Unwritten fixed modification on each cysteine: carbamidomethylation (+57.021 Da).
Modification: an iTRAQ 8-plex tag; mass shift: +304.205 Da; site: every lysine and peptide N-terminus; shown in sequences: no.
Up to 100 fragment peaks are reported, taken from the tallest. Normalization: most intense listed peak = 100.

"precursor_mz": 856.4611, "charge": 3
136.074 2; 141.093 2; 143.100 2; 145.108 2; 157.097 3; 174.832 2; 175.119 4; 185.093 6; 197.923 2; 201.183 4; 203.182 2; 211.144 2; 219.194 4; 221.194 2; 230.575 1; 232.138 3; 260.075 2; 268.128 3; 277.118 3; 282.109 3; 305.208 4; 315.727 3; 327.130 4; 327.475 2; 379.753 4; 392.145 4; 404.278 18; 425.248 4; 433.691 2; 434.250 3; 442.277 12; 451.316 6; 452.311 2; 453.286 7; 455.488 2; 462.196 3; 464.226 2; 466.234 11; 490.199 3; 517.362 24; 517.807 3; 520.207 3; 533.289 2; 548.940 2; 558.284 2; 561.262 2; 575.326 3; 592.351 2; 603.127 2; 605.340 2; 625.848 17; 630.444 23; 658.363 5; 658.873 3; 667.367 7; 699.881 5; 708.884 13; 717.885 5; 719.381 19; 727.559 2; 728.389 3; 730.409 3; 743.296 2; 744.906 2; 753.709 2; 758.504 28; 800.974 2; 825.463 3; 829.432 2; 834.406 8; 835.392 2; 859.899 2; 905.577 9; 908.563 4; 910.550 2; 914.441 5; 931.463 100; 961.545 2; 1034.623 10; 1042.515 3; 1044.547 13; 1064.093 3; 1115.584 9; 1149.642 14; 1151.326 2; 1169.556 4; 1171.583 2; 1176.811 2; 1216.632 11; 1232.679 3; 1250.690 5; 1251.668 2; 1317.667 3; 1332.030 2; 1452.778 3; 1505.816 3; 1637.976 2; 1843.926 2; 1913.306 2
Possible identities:
1) VIIQFEDTTTALPDNYPIGR [almost certain, 99%]
Error: +1.1 ppm
Organism: Phaeodactylum tricornutum
Observed mass: 2566.361 Da
Stretches of unproven order: P17-I18
Annotation:
y1	175.119
y2	232.138
y4	442.277
y5	605.340
y6	719.381
y7	834.406
y8	931.463
y8^2+	466.234
y9	1044.547
y10	1115.584
y11	1216.632
y12	1317.667
b1	404.278
b2	517.362
b3	630.444
b4	758.504
b5	905.577
b6	1034.623
b7	1149.642
b8	1250.690
b10	1452.778
y4-NH3	425.248
y8-NH3	914.441
b8-H2O	1232.679
b11-H2O	1505.816
int(LP)	211.144
int(FE)	277.118
int(PDN)	327.130
int(FED)	392.145
imm(Y)	136.074

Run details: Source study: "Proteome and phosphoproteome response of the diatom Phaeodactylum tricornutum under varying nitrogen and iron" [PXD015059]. Biological source: Phaeodactylum tricornutum. The protease here was trypsin. These spectra were measured on LTQ Orbitrap Velos.